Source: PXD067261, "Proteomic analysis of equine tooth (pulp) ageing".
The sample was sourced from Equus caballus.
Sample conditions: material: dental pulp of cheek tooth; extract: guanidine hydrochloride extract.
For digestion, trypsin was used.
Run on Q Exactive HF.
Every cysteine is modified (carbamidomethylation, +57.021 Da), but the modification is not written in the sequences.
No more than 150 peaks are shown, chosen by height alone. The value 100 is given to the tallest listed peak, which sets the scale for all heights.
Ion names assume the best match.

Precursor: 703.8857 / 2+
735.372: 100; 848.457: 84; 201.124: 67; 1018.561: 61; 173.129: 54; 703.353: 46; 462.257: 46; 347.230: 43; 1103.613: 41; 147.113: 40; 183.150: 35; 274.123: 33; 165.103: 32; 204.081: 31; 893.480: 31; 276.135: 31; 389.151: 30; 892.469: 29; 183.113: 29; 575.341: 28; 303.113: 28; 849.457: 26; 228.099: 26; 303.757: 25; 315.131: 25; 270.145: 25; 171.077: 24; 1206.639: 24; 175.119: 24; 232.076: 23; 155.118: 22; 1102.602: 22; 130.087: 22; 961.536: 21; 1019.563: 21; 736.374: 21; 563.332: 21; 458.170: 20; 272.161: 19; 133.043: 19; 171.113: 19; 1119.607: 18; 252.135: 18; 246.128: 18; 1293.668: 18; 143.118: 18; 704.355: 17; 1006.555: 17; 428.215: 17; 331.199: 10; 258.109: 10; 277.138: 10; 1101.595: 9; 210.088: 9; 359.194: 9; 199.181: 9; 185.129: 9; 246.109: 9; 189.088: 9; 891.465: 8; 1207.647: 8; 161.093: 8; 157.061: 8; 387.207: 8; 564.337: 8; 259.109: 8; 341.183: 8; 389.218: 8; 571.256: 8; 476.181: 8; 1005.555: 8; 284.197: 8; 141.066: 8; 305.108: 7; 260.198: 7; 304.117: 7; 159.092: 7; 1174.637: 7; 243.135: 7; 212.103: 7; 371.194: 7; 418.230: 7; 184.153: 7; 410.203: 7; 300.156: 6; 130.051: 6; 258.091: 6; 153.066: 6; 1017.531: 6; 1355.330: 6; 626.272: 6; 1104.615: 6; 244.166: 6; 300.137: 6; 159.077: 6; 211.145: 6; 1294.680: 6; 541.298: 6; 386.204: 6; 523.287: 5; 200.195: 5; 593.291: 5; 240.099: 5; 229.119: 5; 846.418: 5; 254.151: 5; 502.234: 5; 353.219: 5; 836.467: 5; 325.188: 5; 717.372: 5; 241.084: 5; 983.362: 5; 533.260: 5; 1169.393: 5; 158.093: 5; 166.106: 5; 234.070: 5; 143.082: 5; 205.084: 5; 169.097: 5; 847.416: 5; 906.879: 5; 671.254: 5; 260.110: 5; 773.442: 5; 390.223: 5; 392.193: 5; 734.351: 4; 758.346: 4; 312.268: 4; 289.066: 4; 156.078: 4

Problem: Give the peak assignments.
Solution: y1 = 147.113; y2 = 260.198; y3 = 347.230; y4 = 462.257; y5 = 575.341; y6 = 735.372; y7 = 848.457; y8 = 961.536; y9 = 1018.561; y10 = 1119.607; y11 = 1206.639; y12 = 1293.668; b2 = 201.124; y1-NH3 = 130.087; y10-H2O = 1101.595; b2-H2O = 183.113; b3-H2O = 270.145; b4-H2O = 371.194; b5-H2O = 428.215; b6-H2O = 541.298; a2 = 173.129; internal-TG-H2O = 141.066; internal-GL-CO = 143.118; internal-TG = 159.077; internal-ST-CO = 161.093; internal-ST-H2O = 171.077; internal-GL = 171.113; internal-ST = 189.088; internal-STG-H2O = 228.099; internal-ID = 229.119; internal-STG = 246.109; internal-IC-CO = 246.128; internal-TGL-H2O = 254.151; internal-TGL = 272.161; internal-IC = 274.123; internal-GLI = 284.197; internal-STGL = 359.194; internal-LIC = 387.207; internal-CID = 389.151; internal-CIDS = 476.181; internal-ICID = 502.234; imm C(cam) = 133.043; y6 M+1 = 736.374; y7 M+1 = 849.457; y9 M+1 = 1019.563; y11 M+1 = 1207.647; y12 M+1 = 1294.680

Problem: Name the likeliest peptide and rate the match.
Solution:
1) LSSTGLICIDSLK	99%

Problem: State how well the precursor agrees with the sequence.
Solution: Calculation gives m/z 703.8816, hence an error of +5.8 ppm.

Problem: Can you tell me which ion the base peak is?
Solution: m/z 735.372 is labelled y6, which refers to the last 6 residues (CIDSLK), charge 1+.